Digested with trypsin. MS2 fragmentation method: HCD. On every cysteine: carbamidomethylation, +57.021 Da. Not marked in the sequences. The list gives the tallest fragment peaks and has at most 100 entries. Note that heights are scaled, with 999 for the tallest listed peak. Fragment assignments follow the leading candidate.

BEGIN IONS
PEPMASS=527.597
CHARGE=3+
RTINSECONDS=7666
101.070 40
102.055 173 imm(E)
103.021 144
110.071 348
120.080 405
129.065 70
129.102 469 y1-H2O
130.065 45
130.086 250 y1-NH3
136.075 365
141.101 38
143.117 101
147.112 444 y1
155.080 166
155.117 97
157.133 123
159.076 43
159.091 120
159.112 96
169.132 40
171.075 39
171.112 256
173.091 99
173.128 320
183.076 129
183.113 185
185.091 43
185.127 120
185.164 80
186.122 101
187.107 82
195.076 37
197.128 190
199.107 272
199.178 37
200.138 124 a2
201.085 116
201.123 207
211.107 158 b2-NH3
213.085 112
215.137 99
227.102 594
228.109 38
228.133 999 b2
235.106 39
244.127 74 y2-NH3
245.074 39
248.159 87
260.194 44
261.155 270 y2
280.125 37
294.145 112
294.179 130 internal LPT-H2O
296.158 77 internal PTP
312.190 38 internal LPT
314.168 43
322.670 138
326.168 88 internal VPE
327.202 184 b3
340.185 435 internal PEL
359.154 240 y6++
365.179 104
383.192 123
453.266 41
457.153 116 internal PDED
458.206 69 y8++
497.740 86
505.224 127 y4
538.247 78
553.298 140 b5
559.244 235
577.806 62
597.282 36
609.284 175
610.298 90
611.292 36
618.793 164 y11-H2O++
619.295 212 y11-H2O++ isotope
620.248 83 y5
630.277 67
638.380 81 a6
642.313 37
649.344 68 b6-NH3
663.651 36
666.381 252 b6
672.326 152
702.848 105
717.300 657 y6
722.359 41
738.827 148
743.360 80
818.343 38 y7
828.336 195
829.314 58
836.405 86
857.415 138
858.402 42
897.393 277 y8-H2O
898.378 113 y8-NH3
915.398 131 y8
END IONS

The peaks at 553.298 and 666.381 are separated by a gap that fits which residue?
The peaks are 113.083 apart, matching leucine or isoleucine (L/I) with residue mass 113.084.

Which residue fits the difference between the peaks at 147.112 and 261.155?
Here the gap is 114.043, a match for asparagine (N) with its residue mass of 114.043.

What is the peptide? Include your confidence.
INVPELPTPDEDNK
Posterior probability: 99%

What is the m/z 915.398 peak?
m/z 915.398, ion y8, the last 8 residues (PTPDEDNK), charge 1+.

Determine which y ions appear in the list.
y1, y2, y4, y5, y6, y7 and y8.

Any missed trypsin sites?
There are none.

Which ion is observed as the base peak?
The peak at m/z 228.133 is b2: the first 2 residues (IN), charge 1+.